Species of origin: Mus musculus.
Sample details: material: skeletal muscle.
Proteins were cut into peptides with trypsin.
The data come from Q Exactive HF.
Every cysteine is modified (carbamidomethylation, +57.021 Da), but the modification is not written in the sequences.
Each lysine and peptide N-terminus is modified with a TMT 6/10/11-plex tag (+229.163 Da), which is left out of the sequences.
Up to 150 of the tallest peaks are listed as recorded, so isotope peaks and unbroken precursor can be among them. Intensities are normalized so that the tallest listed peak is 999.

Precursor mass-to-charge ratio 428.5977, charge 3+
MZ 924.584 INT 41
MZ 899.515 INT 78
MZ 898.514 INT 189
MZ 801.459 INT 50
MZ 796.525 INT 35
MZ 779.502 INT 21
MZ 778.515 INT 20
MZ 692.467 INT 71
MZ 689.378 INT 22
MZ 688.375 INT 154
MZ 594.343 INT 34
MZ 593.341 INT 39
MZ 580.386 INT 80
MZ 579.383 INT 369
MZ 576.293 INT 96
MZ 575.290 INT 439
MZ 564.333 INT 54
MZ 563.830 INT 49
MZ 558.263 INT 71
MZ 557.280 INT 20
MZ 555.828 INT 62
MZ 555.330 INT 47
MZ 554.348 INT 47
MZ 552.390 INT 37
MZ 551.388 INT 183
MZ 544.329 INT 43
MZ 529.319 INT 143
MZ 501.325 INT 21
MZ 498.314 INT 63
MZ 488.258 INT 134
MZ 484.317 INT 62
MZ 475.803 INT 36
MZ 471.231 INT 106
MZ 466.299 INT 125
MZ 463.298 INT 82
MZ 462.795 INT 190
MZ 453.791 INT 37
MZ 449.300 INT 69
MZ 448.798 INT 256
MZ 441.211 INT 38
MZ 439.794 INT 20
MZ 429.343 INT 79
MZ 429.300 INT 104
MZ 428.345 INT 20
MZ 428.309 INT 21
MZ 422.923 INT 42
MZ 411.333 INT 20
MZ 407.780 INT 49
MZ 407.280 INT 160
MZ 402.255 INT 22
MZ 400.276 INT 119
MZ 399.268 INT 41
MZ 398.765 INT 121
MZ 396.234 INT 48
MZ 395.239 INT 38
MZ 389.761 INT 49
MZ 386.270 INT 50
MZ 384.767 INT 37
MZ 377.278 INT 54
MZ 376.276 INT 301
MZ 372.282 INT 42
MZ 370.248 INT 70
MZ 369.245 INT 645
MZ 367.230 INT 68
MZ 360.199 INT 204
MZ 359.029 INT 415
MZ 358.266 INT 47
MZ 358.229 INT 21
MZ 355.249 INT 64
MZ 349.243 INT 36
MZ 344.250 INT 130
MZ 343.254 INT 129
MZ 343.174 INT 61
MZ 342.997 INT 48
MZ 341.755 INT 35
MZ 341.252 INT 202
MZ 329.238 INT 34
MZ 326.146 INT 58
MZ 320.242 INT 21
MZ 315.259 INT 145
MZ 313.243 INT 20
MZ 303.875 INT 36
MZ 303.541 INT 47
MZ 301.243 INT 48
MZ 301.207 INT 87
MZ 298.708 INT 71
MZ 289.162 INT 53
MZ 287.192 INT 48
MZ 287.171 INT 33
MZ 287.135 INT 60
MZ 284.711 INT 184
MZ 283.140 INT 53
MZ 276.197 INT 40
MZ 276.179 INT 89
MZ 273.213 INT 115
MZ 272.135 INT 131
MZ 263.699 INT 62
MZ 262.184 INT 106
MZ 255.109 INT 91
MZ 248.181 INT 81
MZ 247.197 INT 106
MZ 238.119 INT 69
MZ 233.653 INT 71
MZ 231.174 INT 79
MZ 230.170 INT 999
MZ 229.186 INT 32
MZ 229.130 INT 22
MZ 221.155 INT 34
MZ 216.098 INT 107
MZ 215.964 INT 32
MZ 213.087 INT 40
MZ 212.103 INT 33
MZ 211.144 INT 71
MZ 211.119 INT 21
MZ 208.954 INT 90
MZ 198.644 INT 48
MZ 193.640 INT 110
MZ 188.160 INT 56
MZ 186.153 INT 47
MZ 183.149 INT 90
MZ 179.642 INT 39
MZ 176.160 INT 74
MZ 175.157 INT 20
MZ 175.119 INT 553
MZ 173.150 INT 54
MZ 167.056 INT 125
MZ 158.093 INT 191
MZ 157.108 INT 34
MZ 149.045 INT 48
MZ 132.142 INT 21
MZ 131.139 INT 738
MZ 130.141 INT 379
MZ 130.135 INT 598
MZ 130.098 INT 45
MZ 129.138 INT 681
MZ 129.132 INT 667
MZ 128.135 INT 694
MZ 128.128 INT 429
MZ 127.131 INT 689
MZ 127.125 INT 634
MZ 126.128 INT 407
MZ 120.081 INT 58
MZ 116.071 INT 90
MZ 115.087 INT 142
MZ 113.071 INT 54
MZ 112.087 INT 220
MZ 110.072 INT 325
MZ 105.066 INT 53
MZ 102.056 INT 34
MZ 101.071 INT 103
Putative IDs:
1. RPLLSQANR	0.99
Modifications: only the fixed ones | Protein match: Actin-binding Rho-activating protein (Abra, Q8BUZ1) | Location: 212-220 | Protein's organism: Mus musculus | Order not fixed by the main ion series: none
Explained peaks: 230.170 cleaved tag, 131.139 reporter ion, 128.135 reporter ion, 127.131 reporter ion, 129.138 reporter ion, 129.132 reporter ion, 127.125 reporter ion, 130.135 reporter ion, 175.119 y1, 575.290 y5, 128.128 reporter ion, 126.128 reporter ion, 130.141 reporter ion, 579.383 b3-NH3, 112.087 imm(R-NH3), 360.199 y3, 158.093 y1-NH3, 462.795 b6^2, 898.514 y8, 688.375 y6, 488.258 y4, 272.135 y2-NH3, 466.299 b2-NH3, 398.765 b5^2, 193.640 b1^2, 471.231 y4-NH3, 101.071 imm(Q), 576.293 y5 isotope, 463.298 b6^2 isotope, 580.386 b3-NH3 isotope, 231.174 cleaved tag isotope, 899.515 y8 isotope, 298.708 b3^2, 558.263 y5-NH3, 233.653 b2-NH3^2, 692.467 b4-NH3, 355.249 b4^2, 498.314 b7^2, 555.828 b8^2 isotope, 343.174 y3-NH3, 287.135 internal SQA, 289.162 y2, 386.270 b1, 801.459 y7, 389.761 b5-H2O^2, 555.330 b8^2, 422.923 p-NH3^3, 399.268 b5^2 isotope, 924.584 b6, 453.791 b6-H2O^2, 796.525 b5, 157.108 y1-H2O, 689.378 y6 isotope, 132.142 reporter ion isotope, 779.502 b5-NH3, 778.515 b5-H2O, 557.280 y5-H2O